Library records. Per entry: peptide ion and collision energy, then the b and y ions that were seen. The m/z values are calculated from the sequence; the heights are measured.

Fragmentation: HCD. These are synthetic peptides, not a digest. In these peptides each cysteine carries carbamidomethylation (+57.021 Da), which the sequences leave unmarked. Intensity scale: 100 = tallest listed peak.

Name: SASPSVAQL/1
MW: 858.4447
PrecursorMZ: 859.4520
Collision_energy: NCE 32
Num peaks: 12
159.076 19 b2
246.108 30 b3
260.160 33 y2
331.198 22 y3
343.161 17 b4
430.193 23 b5
430.266 8 y4
529.262 35 b6
600.299 24 b7
614.351 100 y6
701.383 10 y7
728.357 10 b8

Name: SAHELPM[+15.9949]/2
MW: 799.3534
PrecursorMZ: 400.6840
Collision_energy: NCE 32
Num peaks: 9
159.076 6 b2
166.053 52 y1
263.106 90 y2
296.135 44 b3
318.161 8 b6(2+)
376.190 1 y3
425.178 100 b4
538.262 59 b5
635.315 4 b6

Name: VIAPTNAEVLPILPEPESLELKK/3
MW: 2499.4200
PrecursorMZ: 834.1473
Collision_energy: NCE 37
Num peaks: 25
147.113 7 y1
213.160 69 b2
275.208 10 y2
284.197 13 b3
388.292 13 y3
472.277 26 y8(2+)
482.297 1 b5
517.334 14 y4
585.324 12 y10(2+)
596.340 4 b6
630.419 5 y5
641.866 7 y11(2+)
717.451 22 y6
746.935 2 y13(2+)
796.420 47 b8
846.493 7 y7
895.488 39 b9
943.546 100 y8
1008.572 16 b10
1072.589 9 y9
1169.641 99 y10
1282.725 13 y11
1395.809 2 y12
1492.862 28 y13
1605.946 5 y14

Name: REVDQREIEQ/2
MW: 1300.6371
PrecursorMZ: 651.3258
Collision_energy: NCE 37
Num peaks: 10
147.076 9 y1
276.119 7 y2
457.228 15 b7(2+)
500.246 100 b4
578.291 27 b9(2+)
628.305 12 b5
784.406 16 b6
802.405 73 y6
1016.501 14 y8
1145.543 12 y9